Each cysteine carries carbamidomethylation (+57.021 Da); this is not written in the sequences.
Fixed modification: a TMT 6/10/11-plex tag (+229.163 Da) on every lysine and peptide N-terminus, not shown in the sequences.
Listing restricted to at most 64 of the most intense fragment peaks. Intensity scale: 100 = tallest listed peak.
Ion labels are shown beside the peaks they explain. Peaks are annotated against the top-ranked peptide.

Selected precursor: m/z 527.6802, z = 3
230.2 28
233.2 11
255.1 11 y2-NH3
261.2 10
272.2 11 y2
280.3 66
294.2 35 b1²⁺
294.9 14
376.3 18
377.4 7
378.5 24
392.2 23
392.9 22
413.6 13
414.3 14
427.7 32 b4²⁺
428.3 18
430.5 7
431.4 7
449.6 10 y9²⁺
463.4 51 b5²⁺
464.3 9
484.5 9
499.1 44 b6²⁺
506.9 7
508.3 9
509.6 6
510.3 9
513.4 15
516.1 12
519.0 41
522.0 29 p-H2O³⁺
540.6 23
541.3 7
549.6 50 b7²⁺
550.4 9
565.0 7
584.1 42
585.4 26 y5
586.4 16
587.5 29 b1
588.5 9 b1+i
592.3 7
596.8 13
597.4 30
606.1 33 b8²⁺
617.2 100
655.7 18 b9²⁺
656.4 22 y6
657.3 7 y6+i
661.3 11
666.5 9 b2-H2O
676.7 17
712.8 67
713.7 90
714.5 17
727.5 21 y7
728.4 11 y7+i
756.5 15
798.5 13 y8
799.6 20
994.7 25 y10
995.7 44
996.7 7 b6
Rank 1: KPVAAATIVPR
Assignment confidence: near certain, 99%
Other possibilities: none
Modified residues: only the fixed ones
Molecular formula: C67[13C]8H131N17[15N]2O17
Mass error: +0.5 ppm
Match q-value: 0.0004
Protein: NAC-alpha domain-containing protein 1 (NACAD, O15069)
Position in protein: 578-588
Organism: Homo sapiens
Precursor neutral mass: 1580.019 Da
Residues whose order the peaks leave open: P10-R11

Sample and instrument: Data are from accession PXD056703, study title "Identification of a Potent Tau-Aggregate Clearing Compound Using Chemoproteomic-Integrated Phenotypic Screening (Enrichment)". The sample originates from Homo sapiens. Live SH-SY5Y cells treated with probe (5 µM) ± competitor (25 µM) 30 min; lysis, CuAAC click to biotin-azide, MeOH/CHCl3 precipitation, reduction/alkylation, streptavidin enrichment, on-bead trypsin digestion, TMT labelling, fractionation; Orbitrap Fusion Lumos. The sample: strain: SH-SY5Y; material: cell lysate; extract: streptavidin enrichment of probe-labelled proteins. The proteins had been digested by trypsin. Instrument: Orbitrap Fusion Lumos (fragmentation by CID). Fragment tolerance: 0.5 m/z.